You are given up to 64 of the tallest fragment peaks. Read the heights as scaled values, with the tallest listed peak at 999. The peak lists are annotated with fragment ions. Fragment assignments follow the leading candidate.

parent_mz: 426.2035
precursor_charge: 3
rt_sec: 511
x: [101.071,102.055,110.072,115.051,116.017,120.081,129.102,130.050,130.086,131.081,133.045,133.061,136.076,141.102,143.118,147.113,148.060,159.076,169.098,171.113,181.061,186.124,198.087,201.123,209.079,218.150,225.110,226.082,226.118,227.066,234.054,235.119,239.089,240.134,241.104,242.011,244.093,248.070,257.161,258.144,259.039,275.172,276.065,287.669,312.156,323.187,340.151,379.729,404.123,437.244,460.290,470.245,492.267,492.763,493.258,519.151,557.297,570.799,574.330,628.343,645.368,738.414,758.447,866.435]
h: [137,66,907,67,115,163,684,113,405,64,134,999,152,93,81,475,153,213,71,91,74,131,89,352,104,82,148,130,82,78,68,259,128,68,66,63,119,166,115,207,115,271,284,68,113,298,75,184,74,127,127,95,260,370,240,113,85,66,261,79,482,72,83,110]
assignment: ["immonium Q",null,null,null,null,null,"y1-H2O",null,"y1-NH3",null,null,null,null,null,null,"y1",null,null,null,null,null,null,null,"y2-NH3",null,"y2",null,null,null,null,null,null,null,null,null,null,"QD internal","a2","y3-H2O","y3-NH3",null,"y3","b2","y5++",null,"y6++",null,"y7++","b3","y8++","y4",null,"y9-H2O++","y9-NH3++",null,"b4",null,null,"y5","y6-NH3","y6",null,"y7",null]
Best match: DC(+57.02)QDIANK(+57.02)GAK - very likely
Modifications: carbamidomethylation on C2 and carbamidomethylation on K8 | Share of listed intensity explained: 49% | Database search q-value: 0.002 | Observed mass: 1275.589 Da | Stretches of unproven order: D1-C2

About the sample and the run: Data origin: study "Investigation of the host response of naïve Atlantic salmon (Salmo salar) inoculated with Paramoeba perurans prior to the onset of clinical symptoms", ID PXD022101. The biological material was derived from Salmo salar. Experimental condition: material: blood serum. The sample was digested using trypsin. Spectra were recorded on Q Exactive using HCD fragmentation.